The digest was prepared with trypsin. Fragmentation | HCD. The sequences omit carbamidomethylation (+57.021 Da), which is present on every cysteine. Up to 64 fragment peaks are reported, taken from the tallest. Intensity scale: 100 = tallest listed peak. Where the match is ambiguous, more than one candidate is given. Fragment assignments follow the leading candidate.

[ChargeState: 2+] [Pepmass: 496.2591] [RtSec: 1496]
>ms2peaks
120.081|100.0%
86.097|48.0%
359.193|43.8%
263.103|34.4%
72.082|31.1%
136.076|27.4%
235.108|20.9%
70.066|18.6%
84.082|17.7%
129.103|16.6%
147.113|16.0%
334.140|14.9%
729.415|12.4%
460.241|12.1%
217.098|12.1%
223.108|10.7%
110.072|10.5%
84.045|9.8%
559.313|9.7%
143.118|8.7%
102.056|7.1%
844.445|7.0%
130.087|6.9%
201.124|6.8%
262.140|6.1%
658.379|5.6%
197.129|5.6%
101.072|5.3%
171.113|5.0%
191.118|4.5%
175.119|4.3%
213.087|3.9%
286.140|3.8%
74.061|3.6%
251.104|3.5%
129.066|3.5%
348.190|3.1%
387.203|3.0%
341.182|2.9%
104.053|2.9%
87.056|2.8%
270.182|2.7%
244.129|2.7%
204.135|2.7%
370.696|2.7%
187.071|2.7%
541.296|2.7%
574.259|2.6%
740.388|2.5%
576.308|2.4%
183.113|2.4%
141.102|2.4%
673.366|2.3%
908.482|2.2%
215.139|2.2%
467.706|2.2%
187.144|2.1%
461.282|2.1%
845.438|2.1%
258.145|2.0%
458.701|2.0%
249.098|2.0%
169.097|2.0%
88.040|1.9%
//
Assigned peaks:
- y1 +K, 147.113
- y2 +D, 262.140
- y3 +P, 359.193
- y4 +T, 460.241
- y5 +V, 559.313
- y6 +V, 658.379
- y7 +A, 729.415
- y8 +D, 844.445
- b2 +FD, 263.103
- b3 +A, 334.140
- y1-H2O, 129.103
- y1-NH3, 130.087
- y2-H2O, 244.129
- y3-H2O, 341.182
- y5-H2O, 541.296
- a2, 235.108
- int. AV-CO, 143.118
- int. AV, 171.113
- int. VT-H2O, 183.113
- int. DA, 187.071
- int. VT, 201.124
- int. PD, 213.087
- int. AVV, 270.182
- int. DAV, 286.140
- P immonium, 70.066
- V immonium, 72.082
- T immonium, 74.061
- K-NH3 immonium, 84.082
- D immonium, 88.040
- F immonium, 120.081
Peptide call: FDAVVTPDK
How sure: 0.99
Modifications: none | Formula: C45H70N10O15 | Calculated monoisotopic mass: 990.5022 Da | Intensity explained: 68% | Observed mass: 990.504 Da | Stretches of unproven order: none